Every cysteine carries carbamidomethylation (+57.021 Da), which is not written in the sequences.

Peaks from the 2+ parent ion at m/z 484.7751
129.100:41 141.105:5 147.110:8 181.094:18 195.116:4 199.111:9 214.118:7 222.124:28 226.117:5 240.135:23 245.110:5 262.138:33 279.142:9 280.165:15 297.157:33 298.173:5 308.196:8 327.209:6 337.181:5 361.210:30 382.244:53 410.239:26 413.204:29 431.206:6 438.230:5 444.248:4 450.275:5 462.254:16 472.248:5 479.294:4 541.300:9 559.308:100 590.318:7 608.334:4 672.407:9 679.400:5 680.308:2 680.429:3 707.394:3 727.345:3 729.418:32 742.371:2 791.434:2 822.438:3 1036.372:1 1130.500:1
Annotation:
262.138 y2 +DK
361.210 y3 +V
462.254 y4 +T
559.308 y5 +P
729.418 y7 +GL
240.135 b2 +[-17.0265]-QK
297.157 b3 +G
410.239 b4 +L
608.334 b6 +PT
822.438 b8 +VD
245.110 y2-NH3
444.248 y4-H2O
541.300 y5-H2O
222.124 b2-H2O
279.142 b3-H2O
590.318 b6-H2O
382.244 a4
413.204 int PTVD
Top hit: [-17.0265]-QKGLPTVDK, confident, 99%
Elemental formula: C43H73N11O14
Theoretical neutral mass: 967.5338 Da
Matched intensity: 70%
Bond coverage: 7 of 8
Source protein: TRPM8 channel-associated factor 3 (LOC100358868, G1SF28)
Organism: Oryctolagus cuniculus
Precursor neutral mass: 967.536 Da

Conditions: Organism of origin: Oryctolagus cuniculus. Sample details: strain: paternal line R; material: seminal plasma; extract: 1D SDS-PAGE gel slices, in-gel trypsin digest. Protease used: trypsin. Instrument for these spectra: TripleTOF 5600.